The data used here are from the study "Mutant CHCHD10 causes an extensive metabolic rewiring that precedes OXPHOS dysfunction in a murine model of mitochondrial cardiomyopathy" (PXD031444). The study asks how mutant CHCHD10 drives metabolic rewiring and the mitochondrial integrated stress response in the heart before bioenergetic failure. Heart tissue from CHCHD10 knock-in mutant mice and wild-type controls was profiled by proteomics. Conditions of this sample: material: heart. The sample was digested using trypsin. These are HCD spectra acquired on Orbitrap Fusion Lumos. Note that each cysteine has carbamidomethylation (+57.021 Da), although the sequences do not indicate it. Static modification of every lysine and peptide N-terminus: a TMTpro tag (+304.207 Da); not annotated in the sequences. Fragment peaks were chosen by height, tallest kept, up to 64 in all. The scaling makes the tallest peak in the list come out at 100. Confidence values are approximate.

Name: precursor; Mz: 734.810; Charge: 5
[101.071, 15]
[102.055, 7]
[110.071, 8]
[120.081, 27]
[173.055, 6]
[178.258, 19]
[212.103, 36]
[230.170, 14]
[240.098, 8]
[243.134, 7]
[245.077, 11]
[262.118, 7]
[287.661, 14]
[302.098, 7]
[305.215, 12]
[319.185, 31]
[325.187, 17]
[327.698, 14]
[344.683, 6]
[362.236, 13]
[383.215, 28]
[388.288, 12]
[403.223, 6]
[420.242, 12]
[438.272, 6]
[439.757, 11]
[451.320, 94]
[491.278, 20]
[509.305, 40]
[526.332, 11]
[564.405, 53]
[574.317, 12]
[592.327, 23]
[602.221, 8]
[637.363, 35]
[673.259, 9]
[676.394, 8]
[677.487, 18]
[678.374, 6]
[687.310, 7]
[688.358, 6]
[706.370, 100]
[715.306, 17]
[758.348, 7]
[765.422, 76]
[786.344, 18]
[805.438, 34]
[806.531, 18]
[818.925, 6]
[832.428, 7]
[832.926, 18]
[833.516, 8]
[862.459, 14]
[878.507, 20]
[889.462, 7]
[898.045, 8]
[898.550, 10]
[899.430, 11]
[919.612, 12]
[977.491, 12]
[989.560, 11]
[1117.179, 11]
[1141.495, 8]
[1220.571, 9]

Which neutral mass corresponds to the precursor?
3669.014 Da, which is the difference m/z − 1.00728 multiplied by 5.

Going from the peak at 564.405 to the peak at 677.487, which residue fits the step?
For a gap of 113.082, the match is leucine or isoleucine (L/I), with residue mass 113.084.

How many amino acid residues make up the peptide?
Its length is 26 residues.

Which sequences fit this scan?
1. DATNVGDEGGFAPNILENKEALELLK (prob. 99%)

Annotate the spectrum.
102.055 = Imm-E, 120.081 = Imm-F, 173.055 = int GD, 212.103 = int PN, 243.134 = int LE, 245.077 = int DE, 262.118 = int GGF, 302.098 = int GDE, 305.215 = intact tag, 325.187 = int PNI, 420.242 = b1, 438.272 = int PNIL, 451.320 = y1, 491.278 = b2, 564.405 = y2, 574.317 = b3-H2O, 592.327 = b3, 676.394 = int ENK, 677.487 = y3, 678.374 = a4, 688.358 = b4-H2O, 706.370 = b4, 805.438 = b5, 806.531 = y4, 833.516 = y9++, 862.459 = b6, 898.045 = y10++, 898.550 = y10++ isotope, 919.612 = y5, 977.491 = b7, 1220.571 = b10

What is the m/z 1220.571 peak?
Ion: b10. m/z: 1220.571. Corresponds to the first 10 residues (DATNVGDEGG), charge 1+.

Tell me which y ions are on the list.
y1, y2, y3, y4, y5, y9 and y10.

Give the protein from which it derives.
Alpha-enolase (Eno1, P17182), residues 203 to 228.